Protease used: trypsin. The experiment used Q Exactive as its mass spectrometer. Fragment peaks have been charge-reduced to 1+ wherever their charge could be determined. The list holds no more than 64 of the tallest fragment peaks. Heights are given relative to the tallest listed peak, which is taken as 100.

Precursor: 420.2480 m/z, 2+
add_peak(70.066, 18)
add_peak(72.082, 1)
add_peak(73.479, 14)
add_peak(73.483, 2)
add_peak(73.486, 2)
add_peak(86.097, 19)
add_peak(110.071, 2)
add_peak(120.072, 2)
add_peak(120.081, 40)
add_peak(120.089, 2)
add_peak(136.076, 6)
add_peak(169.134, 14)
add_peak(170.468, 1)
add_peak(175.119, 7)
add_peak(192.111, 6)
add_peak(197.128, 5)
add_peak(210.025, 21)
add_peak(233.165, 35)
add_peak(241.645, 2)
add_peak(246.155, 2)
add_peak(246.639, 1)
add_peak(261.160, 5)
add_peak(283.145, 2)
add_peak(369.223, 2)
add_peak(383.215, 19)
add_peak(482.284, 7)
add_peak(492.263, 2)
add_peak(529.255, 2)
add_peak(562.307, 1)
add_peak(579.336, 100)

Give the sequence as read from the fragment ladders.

Precursor: m/z 420.2480; charge: 2+; neutral mass: 838.481 Da.

y-ion series, C-terminus onward, starting at 19.018 (water plus a proton):
y1 175.119: +156.101 = R
y2 246.155: +71.036 = A
y3 383.215: +137.060 = H
y4 482.284: +99.069 = V
y5 579.336: +97.052 = P
End of the y ladder to MH+: 260.15 = a gap, perhaps F + L/I

From these steps alone: <gap 260.15>PVHAR.

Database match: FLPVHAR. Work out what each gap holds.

FL accounts for the 260.15 gap (calc. 260.152).
Its calculated mass is 838.481 Da, and the precursor gives 838.481.

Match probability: 99%
Labelled peaks:
* 579.336 = y5
* 120.081 = imm F
* 233.165 = a2
* 383.215 = y3
* 86.097 = imm L/I
* 70.066 = imm P
* 169.134 = int PV-CO
* 482.284 = y4
* 175.119 = y1
* 261.160 = b2
* 197.128 = int PV
* 110.071 = imm H
* 246.155 = y2
* 241.645 = y4++
* 72.082 = imm V
* 562.307 = y5-NH3